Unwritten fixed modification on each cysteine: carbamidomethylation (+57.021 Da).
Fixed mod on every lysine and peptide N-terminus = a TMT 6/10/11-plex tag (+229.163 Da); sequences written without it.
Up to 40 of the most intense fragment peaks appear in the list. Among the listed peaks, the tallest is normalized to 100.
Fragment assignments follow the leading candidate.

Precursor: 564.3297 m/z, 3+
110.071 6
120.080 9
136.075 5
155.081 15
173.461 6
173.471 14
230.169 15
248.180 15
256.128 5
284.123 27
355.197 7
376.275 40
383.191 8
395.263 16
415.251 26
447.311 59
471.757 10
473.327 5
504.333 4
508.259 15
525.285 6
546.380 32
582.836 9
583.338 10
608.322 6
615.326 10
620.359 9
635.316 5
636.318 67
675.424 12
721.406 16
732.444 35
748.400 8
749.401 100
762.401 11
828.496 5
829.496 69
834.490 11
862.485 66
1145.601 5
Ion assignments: y1 +K (376.28), y2 +A (447.31), y3 +V (546.38), y4 +E (675.42), y5 +G (732.44), y6 +P (829.50), y6(2+) (415.25), b2 +YD (508.26), b3 +Q (636.32), b4 +L (749.40), b5 +L (862.49), b8 +PGE (1145.60), a3 (608.32), a4 (721.41), a5 (834.49), internal-PG (155.08), internal-PGE (284.12), internal-PGEV (383.19), immonium Y (136.08), cleaved tag (230.17)
Proposed peptide: YDQLLPGEVAK (99%)
PTMs: only the fixed ones
Mass error: -2.0 ppm
Matched intensity: 79%
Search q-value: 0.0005
Species: Chaetomium thermophilum
Observed mass: 1689.967 Da

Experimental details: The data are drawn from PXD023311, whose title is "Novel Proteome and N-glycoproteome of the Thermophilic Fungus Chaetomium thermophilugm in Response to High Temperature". Organism: Thermochaetoides thermophila. Digestion: trypsin. The spectra come from Q Exactive Plus, and fragmentation was by HCD.